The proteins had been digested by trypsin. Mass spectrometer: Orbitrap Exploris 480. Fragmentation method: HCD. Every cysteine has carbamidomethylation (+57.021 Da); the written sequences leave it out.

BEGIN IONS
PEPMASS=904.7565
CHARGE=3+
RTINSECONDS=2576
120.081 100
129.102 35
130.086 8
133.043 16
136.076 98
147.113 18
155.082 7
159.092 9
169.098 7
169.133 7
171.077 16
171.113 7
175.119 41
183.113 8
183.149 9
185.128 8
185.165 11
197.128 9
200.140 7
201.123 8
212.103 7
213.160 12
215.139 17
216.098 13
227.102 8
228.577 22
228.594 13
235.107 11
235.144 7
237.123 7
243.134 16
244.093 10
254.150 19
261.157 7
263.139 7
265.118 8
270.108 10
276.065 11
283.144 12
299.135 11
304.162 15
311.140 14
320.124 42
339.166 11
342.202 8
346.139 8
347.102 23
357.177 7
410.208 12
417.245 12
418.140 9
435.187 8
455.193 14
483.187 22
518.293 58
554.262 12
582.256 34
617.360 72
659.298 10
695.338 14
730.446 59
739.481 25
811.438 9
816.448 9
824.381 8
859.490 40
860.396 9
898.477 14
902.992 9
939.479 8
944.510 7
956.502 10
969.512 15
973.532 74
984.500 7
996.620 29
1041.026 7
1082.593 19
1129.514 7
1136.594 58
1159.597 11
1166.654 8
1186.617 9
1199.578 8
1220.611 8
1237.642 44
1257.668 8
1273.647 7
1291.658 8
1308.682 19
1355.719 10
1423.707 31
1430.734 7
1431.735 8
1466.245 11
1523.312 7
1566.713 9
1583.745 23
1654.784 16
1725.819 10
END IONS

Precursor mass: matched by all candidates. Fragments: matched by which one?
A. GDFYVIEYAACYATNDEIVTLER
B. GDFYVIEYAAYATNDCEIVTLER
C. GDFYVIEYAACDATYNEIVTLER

C fits best.

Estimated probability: 0.99
Labelled peaks:
120.081 → F immonium
133.043 → C(cam) immonium
136.076 → Y immonium
175.119 → y1
183.113 → VT-H2O internal
185.165 → VI-CO internal
197.128 → TL-H2O internal
201.123 → VT internal
213.160 → VI internal
215.139 → TL internal
216.098 → NE-CO internal
235.107 → YA internal
235.144 → YV-CO internal
237.123 → TY-CO internal
243.134 → IE internal
244.093 → NE internal
263.139 → YV internal
265.118 → TY internal
276.065 → CD internal
283.144 → FY-CO internal
304.162 → y2
311.140 → FY internal
320.124 → b3
339.166 → NEI-H2O internal
342.202 → VIE internal
347.102 → ACD internal
357.177 → NEI internal
410.208 → FYV internal
417.245 → y3
418.140 → AACD internal
435.187 → EYAA internal
455.193 → a4
483.187 → b4
518.293 → y4
554.262 → a5
582.256 → b5
617.360 → y5
695.338 → b6
730.446 → y6
824.381 → b7
859.490 → y7
956.502 → y8-NH3
973.532 → y8
1129.514 → b10
1136.594 → y9
1220.611 → y10-NH3
1237.642 → y10
1291.658 → y11-NH3
1308.682 → y11
1423.707 → y12
1566.713 → y13-NH3
1583.745 → y13
1654.784 → y14
1725.819 → y15
Another precursor seems to contribute: KLDGETTDLQDQIAELQAQIDELK/3 at m/z 905.46, with y1 147.113, y7 816.448, b8 860.396, y8 944.510, y11 1257.668